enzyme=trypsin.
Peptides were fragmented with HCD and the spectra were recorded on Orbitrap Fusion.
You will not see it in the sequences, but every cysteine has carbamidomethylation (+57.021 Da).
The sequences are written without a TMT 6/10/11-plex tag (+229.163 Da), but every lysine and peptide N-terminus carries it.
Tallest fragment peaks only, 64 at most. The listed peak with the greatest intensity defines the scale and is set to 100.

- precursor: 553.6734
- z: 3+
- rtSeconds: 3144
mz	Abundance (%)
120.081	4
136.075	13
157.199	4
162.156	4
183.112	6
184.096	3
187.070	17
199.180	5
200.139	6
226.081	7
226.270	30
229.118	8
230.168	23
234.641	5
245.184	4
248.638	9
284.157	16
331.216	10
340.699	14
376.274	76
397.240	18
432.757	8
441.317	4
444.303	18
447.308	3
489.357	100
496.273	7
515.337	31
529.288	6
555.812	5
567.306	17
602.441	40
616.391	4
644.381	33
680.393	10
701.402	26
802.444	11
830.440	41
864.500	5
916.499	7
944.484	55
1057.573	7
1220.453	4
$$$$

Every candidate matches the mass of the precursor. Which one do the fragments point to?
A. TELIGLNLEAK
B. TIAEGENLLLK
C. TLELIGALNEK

TIAEGENLLLK, option B.

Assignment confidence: very strong
Identified fragments: 187.070 EG internal; 230.168 tag ion; 245.184 y2²⁺; 331.216 b1; 376.274 y1; 444.303 b2; 489.357 y2; 515.337 b3; 602.441 y3; 644.381 b4; 701.402 b5; 802.444 a6; 830.440 b6; 944.484 b7; 1057.573 b8